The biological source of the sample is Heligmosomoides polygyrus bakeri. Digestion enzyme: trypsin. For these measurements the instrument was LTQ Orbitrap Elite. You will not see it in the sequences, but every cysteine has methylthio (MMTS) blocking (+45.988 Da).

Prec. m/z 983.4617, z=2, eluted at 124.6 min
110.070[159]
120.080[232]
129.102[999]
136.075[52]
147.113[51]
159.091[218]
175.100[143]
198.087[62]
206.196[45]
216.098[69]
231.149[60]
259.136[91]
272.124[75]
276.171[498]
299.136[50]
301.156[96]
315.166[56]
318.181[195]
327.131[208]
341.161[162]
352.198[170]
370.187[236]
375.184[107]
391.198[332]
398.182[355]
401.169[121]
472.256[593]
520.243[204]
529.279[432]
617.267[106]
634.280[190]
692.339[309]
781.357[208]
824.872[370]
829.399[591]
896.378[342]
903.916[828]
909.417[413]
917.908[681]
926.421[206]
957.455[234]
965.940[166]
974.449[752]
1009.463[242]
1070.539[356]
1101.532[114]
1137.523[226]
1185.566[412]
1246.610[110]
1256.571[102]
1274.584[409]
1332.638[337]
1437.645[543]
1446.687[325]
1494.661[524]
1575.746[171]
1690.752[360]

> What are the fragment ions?
974.449 prec-H2O 2+ | 917.908 b15 2+ | 472.256 y4 | 829.399 y7 | 1437.645 b11 | 1494.661 b12 | 276.171 b2 | 529.279 y5 | 1185.566 y10 | 1274.584 b10 | 824.872 b14 2+ | 1690.752 y14 | 1070.539 y9 | 398.182 int GPGW | 896.378 b7 | 1332.638 y11 | 391.198 b3 | 1446.687 y12 | 692.339 y6 | 1009.463 b8 | 957.455 y8 | 120.080 Imm-F | 1137.523 b9 | 159.091 Imm-W | 781.357 b6 | 520.243 b4 | 318.181 y2 | 634.280 b5 | 1575.746 y13 | 341.161 int PGW | 110.070 Imm-H | 617.267 b5-NH3 | 1256.571 b10-H2O | 136.075 Imm-Y

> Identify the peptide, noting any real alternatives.
FKDENFDLQHYGPGWL
Assignment confidence: 99%

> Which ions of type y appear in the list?
y2, y4, y5, y6, y7, y8, y9, y10, y11, y12, y13 and y14.